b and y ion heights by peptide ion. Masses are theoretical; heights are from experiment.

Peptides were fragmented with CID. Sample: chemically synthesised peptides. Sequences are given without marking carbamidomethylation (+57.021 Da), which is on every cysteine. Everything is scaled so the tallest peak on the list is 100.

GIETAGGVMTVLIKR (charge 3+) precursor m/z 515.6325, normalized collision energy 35
171.113 8 b2
175.119 3 y1
300.155 8 b3
303.214 1 y2
365.253 3 y6^2
401.203 9 b4
416.298 8 y3
430.773 9 y7^2
472.240 16 b5
480.307 5 y8^2
508.818 5 y9^2
529.262 5 b6
537.329 100 y10^2
572.847 39 y11^2
586.283 2 b7
623.371 55 y12^2
628.450 2 y5
685.352 1 b8
687.892 48 y13^2
729.498 3 y6
860.539 1 y7

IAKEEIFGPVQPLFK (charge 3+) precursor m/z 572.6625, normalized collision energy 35
185.128 2 b2
294.181 3 y2
313.223 1 b3
342.700 1 b6^2
407.265 2 y3
414.753 100 y7^2
416.234 11 b7^2
442.266 1 b4
443.263 87 y8^2
444.745 19 b8^2
493.271 2 b9^2
504.318 22 y4
516.797 29 y9^2
542.805 10 b10^2
606.835 7 b11^2
632.377 19 y5
684.393 27 b6
702.382 2 y12^2
711.903 3 b13^2
731.445 8 y6
766.430 27 y13^2
785.437 9 b14^2
801.948 13 y14^2
828.498 43 y7
831.461 40 b7
885.519 29 y8
888.483 37 b8
1032.588 3 y9
1084.604 1 b10

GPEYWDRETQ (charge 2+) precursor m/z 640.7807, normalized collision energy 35
248.124 9 y2
284.124 16 b3
377.167 2 y3
417.691 5 y6^2
447.187 14 b4
499.222 5 y7^2
517.222 9 b8^2
533.268 33 y4
563.744 7 y8^2
567.746 63 b9^2
612.270 100 y9^2
633.267 19 b5
648.295 35 y5
748.294 16 b6
834.374 56 y6
904.395 12 b7
997.437 28 y7
1033.437 23 b8
1134.485 53 b9

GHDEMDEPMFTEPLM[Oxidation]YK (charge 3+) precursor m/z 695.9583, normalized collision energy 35
229.109 1 y3^2
310.115 9 b3
334.178 9 y5^2
398.699 3 y6^2
407.637 1 b7^2
439.157 2 b4
449.223 9 y7^2
456.164 11 b8^2
457.212 6 y3
521.684 17 b9^2
522.757 28 y8^2
570.198 6 b5
588.277 3 y9^2
595.218 58 b10^2
636.804 50 y10^2
645.742 51 b11^2
667.348 100 y5
685.225 14 b6
701.325 10 y11^2
710.263 51 b12^2
758.790 3 b13^2
796.391 27 y6
814.267 34 b7
815.332 18 b14^2
888.849 24 b15^2
897.439 45 y7
970.381 4 b16^2
1042.360 24 b9
1044.507 17 y8
1175.547 2 y9
1189.429 8 b10
1290.477 2 b11
1419.519 2 b12

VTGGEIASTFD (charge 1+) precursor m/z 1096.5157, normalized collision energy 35
444.209 5 b5
540.230 7 y5
557.293 23 b6
628.330 58 b7
653.314 20 y6
715.362 15 b8
782.357 2 y7
816.410 45 b9
839.378 4 y8
896.400 19 y9
963.478 100 b10
997.447 7 y10

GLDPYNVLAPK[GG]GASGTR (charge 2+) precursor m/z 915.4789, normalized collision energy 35
420.220 2 y4
491.257 1 y5
546.256 1 b5
548.279 8 y6
641.843 4 b11^2
642.855 5 y12^2
660.299 3 b6
724.386 1 y13^2
759.367 12 b7
772.913 52 y14^2
790.417 2 y7
828.423 3 b16^2
830.426 10 y15^2
872.451 18 b8
886.968 3 y16^2
887.469 100 y8
943.488 25 b9
958.506 53 y9
1071.591 41 y10
1170.659 9 y11
1282.679 3 b11
1284.702 6 y12
1410.738 1 b13
1544.818 1 y14

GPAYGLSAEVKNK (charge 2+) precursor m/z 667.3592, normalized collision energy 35
226.119 10 b3
261.156 13 y2
389.251 22 y3
444.761 1 y8^2
446.203 6 b5
488.319 26 y4
554.803 45 y10^2
559.287 18 b6
590.322 14 y11^2
594.306 2 b12^2
617.362 14 y5
638.848 10 y12^2
646.320 7 b7
688.399 22 y6
717.357 5 b8
775.431 70 y7
846.399 14 b9
888.515 22 y8
945.468 100 b10
1073.563 12 b11
1108.600 24 y10
1179.637 10 y11
1187.605 7 b12

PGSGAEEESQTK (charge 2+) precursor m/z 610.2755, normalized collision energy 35
242.114 4 b3
248.160 6 y2
299.135 5 b4
370.172 9 b5
376.219 2 y3
463.251 31 y4
489.722 5 y9^2
499.215 12 b6
533.238 8 y10^2
561.749 2 y11^2
592.294 100 y5
628.257 21 b7
721.336 31 y6
757.300 13 b8
844.332 1 b9
850.379 44 y7
921.416 15 y8
972.391 4 b10
978.437 16 y9
1065.469 32 y10
1073.438 9 b11
1122.491 26 y11

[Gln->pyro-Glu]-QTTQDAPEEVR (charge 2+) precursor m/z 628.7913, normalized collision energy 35
274.187 31 y2
314.135 2 b3
315.166 3 y5^2
350.685 3 y6^2
403.230 20 y3
442.193 11 b4
472.228 7 y8^2
522.751 8 y9^2
532.273 68 y4
557.220 100 b5
700.362 20 y6
725.310 6 b7
815.389 17 y7
854.353 1 b8
983.395 6 b9
1082.464 12 b10

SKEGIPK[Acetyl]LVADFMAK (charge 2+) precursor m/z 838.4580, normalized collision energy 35
345.177 2 b3
496.259 7 y4
497.800 1 b9^2
515.282 19 b5
581.320 7 y10^2
611.286 2 y5
612.335 1 b6
666.373 2 y12^2
682.323 6 y6
730.895 1 y13^2
765.405 1 b14^2
781.391 5 y7
782.441 4 b7
794.942 1 y14^2
894.475 4 y8
895.525 4 b8
994.593 4 b9
1064.581 2 y9
1065.630 2 b10
1161.634 100 y10
1180.657 10 b11
1274.718 2 y11
1327.726 2 b12
1331.739 8 y12
1458.766 2 b13
1460.782 5 y13
1529.803 2 b14

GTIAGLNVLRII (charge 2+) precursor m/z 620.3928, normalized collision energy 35
245.186 12 y2
343.198 2 b4
401.287 20 y3
449.298 1 y8^2
484.816 13 y9^2
498.303 100 b10^2
513.303 7 b6
514.371 11 y4
541.358 8 y10^2
554.846 83 b11^2
591.882 36 y11^2
613.440 4 y5
726.414 4 b8
727.482 6 y6
839.499 12 b9
840.567 4 y7
897.588 7 y8
968.625 2 y9
995.600 37 b10
1108.684 9 b11

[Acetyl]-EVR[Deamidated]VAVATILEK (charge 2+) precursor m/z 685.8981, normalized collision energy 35
271.129 33 b2
276.155 15 y2
389.239 25 y3
428.214 33 b3
435.240 10 b8^2
502.324 30 y4
527.282 45 b4
550.837 61 y10^2
598.320 81 b5
600.372 91 y11^2
603.371 96 y5
674.408 55 y6
697.388 36 b6
768.425 87 b7
773.477 40 y7
844.514 100 y8
869.473 43 b8
943.582 69 y9
1095.641 29 b10
1100.667 10 y10
1224.683 33 b11